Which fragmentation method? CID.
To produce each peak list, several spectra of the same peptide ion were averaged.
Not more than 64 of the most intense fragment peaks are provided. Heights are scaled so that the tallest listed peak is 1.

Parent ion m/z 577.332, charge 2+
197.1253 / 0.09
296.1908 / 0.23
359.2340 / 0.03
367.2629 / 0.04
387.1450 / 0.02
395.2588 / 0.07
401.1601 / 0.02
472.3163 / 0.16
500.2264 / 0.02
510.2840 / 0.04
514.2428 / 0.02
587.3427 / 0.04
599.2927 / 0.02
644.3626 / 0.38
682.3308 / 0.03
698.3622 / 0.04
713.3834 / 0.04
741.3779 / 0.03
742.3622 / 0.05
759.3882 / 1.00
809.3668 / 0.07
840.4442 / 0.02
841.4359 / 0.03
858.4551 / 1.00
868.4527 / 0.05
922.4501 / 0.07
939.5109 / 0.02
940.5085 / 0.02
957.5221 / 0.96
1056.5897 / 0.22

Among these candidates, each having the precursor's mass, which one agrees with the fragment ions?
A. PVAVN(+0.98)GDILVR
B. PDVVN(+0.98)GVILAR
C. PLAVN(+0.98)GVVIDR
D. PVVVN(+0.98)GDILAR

Answer: D (PVVVN(+0.98)GDILAR).

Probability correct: 99%
Peak annotations: b2 (197.1253) | b3 (296.1908) | y3 (359.2340) | a4 (367.2629) | int VN(+0.98)GD (387.1450) | b4 (395.2588) | int N(+0.98)GDI (401.1601) | y4 (472.3163) | b5 (510.2840) | y5 (587.3427) | y6 (644.3626) | b7 (682.3308) | y7-18 (741.3779) | y7-17 (742.3622) | y7 (759.3882) | y8-18 (840.4442) | y8-17 (841.4359) | y8 (858.4551) | y9-18 (939.5109) | y9-18 M+1 (940.5085) | y9 (957.5221) | y10 (1056.5897)